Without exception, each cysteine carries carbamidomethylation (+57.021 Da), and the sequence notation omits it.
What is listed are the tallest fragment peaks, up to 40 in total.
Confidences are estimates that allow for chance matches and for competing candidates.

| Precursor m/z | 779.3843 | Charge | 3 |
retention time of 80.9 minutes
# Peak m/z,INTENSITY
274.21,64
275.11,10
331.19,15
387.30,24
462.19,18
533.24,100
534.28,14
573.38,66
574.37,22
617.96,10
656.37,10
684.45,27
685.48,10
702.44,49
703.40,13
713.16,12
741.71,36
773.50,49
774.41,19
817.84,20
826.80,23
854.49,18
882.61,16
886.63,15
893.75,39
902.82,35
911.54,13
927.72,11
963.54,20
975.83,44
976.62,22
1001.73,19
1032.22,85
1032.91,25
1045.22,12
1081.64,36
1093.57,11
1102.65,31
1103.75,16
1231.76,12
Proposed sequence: MAQMAPEGFSLATDIAEWLVR
Confidence: almost certain, 99%
Elemental formula: C104H162N26O31S2 | Precursor mass error: -1.3 ppm | Matched intensity: 75% | Species: Cutibacterium granulosum | Order not shown by the fragments: M1-Q3, P6-F9, S10-A12, T13-D14
Explained peaks: y2 (274.21); b3 (331.19); y3 (387.30); b4 (462.19); b5 (533.24); b5 iso1 (534.28); y4 (573.38); y4 iso1 (574.37); b12 2+ (617.96); y5-H2O (684.45); y5-H2O iso1 (685.48); y5 (702.44); y5 iso1 (703.40); y6 (773.50); y6 iso1 (774.41); b16 2+ (817.84); b17 2+ (882.61); y7 (886.63); y16 2+ (902.82); b9 (963.54); b18 2+ (975.83); b19 2+ (1032.22); b20 2+ (1081.64); y9 (1102.65); y9 iso1 (1103.75)

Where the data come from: Species of origin: Cutibacterium granulosum DSM 20700. Digestion of the proteins employed trypsin. MS instrument: Orbitrap Fusion Lumos | fragmentation: CID. Fragment m/z values are accurate only to about 0.5.